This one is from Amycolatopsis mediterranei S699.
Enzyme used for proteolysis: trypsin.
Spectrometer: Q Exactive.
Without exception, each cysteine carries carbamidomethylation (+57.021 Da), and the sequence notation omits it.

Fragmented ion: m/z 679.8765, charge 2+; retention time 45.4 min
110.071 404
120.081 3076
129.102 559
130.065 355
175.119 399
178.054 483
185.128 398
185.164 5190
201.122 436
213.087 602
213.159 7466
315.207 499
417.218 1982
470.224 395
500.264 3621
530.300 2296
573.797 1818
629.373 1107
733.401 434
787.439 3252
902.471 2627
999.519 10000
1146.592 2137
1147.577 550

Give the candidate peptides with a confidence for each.
VIFPDGTVLGAGGR, probability 99%

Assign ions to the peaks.
m/z 175.12: y1
m/z 417.22: y5
m/z 530.30: y6
m/z 629.37: y7
m/z 787.44: y9
m/z 902.47: y10
m/z 999.52: y11
m/z 500.26: y11^2
m/z 1146.59: y12
m/z 573.80: y12^2
m/z 213.16: b2
m/z 185.16: a2
m/z 201.12: internal TV
m/z 213.09: internal PD
m/z 470.22: internal PDGTV
m/z 120.08: immonium F